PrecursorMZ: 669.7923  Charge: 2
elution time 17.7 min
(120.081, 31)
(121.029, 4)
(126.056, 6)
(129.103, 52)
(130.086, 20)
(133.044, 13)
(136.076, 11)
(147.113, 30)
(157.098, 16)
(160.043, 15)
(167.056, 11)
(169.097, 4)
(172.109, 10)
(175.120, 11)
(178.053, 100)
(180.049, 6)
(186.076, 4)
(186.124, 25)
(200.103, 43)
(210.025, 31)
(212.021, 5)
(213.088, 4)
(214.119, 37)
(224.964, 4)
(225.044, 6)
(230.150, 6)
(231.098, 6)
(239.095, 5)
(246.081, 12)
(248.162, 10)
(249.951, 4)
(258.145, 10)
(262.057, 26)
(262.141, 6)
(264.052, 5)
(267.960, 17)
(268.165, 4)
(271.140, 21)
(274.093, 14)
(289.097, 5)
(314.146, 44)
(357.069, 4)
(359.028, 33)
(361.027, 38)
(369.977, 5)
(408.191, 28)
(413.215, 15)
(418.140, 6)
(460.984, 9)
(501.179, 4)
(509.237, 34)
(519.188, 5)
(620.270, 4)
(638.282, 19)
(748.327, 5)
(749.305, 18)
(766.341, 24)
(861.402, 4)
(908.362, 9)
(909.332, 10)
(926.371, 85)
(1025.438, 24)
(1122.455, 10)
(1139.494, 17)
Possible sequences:
1) [+43.0058]-GVNVC[+57.0215]QETC[+57.0215]TK | 0.90
Mods: carbamylation on the N-terminus, carbamidomethylation on C5 and carbamidomethylation on C9 | Theoretical neutral mass: 1337.5704 Da | Precursor mass error: -0.3 ppm | Explained intensity: 55% | Backbone bonds with an ion: 9 of 10 | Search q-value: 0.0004 | Organism: Homo sapiens | Neutral mass: 1337.570 Da
Assignments:
(120.081, 31) [unassigned]
(121.029, 4) [unassigned]
(126.056, 6) [unassigned]
(129.103, 52) [y1-H2O]
(130.086, 20) [y1-NH3]
(133.044, 13) [imm(C(cam))]
(136.076, 11) [unassigned]
(147.113, 30) [y1]
(157.098, 16) [unassigned]
(160.043, 15) [unassigned]
(167.056, 11) [unassigned]
(169.097, 4) [unassigned]
(172.109, 10) [a2]
(175.120, 11) [unassigned]
(178.053, 100) [unassigned]
(180.049, 6) [unassigned]
(186.076, 4) [unassigned]
(186.124, 25) [internal VN-CO]
(200.103, 43) [b2]
(210.025, 31) [unassigned]
(212.021, 5) [unassigned]
(213.088, 4) [internal ET-H2O]
(214.119, 37) [internal VN]
(224.964, 4) [unassigned]
(225.044, 6) [unassigned]
(230.150, 6) [y2-H2O]
(231.098, 6) [internal ET]
(239.095, 5) [unassigned]
(246.081, 12) [unassigned]
(248.162, 10) [y2]
(249.951, 4) [unassigned]
(258.145, 10) [unassigned]
(262.057, 26) [unassigned]
(262.141, 6) [unassigned]
(264.052, 5) [unassigned]
(267.960, 17) [unassigned]
(268.165, 4) [unassigned]
(271.140, 21) [unassigned]
(274.093, 14) [unassigned]
(289.097, 5) [internal C[+57.0215]Q]
(314.146, 44) [b3]
(357.069, 4) [unassigned]
(359.028, 33) [unassigned]
(361.027, 38) [unassigned]
(369.977, 5) [unassigned]
(408.191, 28) [y3]
(413.215, 15) [b4]
(418.140, 6) [internal C[+57.0215]QE]
(460.984, 9) [unassigned]
(501.179, 4) [unassigned]
(509.237, 34) [y4]
(519.188, 5) [internal C[+57.0215]QET]
(620.270, 4) [y5-H2O]
(638.282, 19) [y5]
(748.327, 5) [y6-H2O]
(749.305, 18) [y6-NH3]
(766.341, 24) [y6]
(861.402, 4) [unassigned]
(908.362, 9) [y7-H2O]
(909.332, 10) [unassigned]
(926.371, 85) [y7]
(1025.438, 24) [y8]
(1122.455, 10) [y9-NH3]
(1139.494, 17) [y9]

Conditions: The biological material was derived from Homo sapiens. Recorded for this sample: material: serum; clinical group: HLA-conferred type 1 diabetes risk. Protease for the digest: trypsin. Fragmentation was carried out by HCD, with Q Exactive HF as the instrument.